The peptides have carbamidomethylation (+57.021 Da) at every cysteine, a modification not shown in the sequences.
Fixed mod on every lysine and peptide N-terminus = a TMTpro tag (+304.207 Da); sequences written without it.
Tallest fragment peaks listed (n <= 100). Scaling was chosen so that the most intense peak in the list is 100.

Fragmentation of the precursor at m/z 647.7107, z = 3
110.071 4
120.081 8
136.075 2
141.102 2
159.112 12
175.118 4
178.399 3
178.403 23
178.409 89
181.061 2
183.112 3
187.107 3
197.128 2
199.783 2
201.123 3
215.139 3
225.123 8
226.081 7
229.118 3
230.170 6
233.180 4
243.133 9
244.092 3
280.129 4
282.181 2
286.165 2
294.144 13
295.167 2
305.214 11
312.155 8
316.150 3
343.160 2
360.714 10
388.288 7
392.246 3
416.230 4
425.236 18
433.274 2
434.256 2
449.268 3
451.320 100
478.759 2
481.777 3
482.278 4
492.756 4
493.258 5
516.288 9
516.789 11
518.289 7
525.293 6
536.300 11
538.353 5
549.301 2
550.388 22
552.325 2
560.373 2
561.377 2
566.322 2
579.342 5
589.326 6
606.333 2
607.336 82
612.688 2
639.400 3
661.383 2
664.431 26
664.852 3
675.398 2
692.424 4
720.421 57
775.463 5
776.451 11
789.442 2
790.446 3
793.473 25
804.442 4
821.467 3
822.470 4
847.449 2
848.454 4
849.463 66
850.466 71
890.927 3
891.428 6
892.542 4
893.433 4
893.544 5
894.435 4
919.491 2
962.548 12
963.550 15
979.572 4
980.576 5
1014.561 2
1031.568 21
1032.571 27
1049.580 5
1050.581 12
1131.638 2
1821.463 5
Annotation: y1 +K = 451.320; y2 +V = 550.388; y3 +N = 664.431; y4 +E = 793.473; y5 +V = 892.542; y6 +S = 979.572; b1 +S = 392.246; b2 +G = 449.268; b3 +S = 536.300; b4 +A = 607.336; b5 +L = 720.421; b6 +E = 849.463; b7 +L = 962.548; b8 +S = 1049.580; y4-H2O = 775.463; y4-NH3 = 776.451; y6-NH3^2 = 481.777; b3-H2O = 518.289; b4-H2O = 589.326; b8-H2O = 1031.568; a4 = 579.342; a5 = 692.424; a6 = 821.467; internal SV-CO = 159.112; internal LS-H2O = 183.112; internal SV = 187.107; internal LS = 201.123; internal LE-CO = 215.139; internal LE-H2O = 225.123; internal EN-H2O = 226.081; internal VE = 229.118; internal LE = 243.133; internal EN = 244.092; internal SVE = 316.150; internal VEN = 343.160; tag ion = 305.214; b6+i = 850.466; b8-H2O+i = 1032.571
Peptide: SGSALELSVENVK (secure)
Formula: C72[13C]14H147N17[15N]4O28
Theoretical neutral mass: 1940.1076 Da
Taxon: Homo sapiens
Precursor neutral mass: 1940.110 Da
Order not shown by the fragments: none

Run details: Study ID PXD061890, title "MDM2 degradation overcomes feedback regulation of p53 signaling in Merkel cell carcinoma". Sample origin: Homo sapiens. Proteins were cut into peptides with trypsin. Acquired on Orbitrap Fusion Lumos with HCD.